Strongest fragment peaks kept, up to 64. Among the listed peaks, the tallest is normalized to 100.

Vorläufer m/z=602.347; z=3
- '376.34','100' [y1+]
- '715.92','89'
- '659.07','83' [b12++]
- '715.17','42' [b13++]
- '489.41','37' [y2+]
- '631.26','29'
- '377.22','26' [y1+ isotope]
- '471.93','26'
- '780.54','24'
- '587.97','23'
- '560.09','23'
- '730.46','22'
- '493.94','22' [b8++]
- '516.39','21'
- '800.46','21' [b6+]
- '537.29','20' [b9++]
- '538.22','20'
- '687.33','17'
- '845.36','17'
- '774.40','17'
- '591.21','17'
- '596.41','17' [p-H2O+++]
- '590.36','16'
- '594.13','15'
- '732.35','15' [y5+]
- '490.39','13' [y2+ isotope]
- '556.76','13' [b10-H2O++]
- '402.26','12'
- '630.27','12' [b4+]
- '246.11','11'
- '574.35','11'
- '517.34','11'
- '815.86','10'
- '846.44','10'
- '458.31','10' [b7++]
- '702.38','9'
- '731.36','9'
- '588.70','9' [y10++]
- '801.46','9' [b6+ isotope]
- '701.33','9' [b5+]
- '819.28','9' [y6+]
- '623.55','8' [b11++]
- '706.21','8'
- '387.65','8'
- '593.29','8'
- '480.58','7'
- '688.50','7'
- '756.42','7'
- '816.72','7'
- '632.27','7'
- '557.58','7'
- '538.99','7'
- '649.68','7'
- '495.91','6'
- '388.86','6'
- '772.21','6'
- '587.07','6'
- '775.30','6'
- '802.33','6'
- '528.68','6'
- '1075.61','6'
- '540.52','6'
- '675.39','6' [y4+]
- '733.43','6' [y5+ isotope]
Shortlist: {"[+229.1629]-GMLVAVDASGDALK[+229.1629]": "firm"}
Modified residues: a TMT 6/10/11-plex tag on the N-terminus and a TMT 6/10/11-plex tag on K14
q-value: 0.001
Protein match: Fructose-1-phosphate kinase (PAPYR_2882, A0ABQ8UNA9)
Location: 161-174
Organism: Paratrimastix pyriformis
Neutral mass: 1804.019 Da
Order not fixed by the main ion series: G1-V4

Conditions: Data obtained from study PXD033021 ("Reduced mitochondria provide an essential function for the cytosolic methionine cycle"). Taxon: Paratrimastix pyriformis. Recorded for this sample: material: cells; tmt channels: differential centrifugation subcellular fractions (LOPIT). Protease for the digest: trypsin. Measured on Orbitrap Fusion (CID). Fragment tolerance: 0.5 m/z.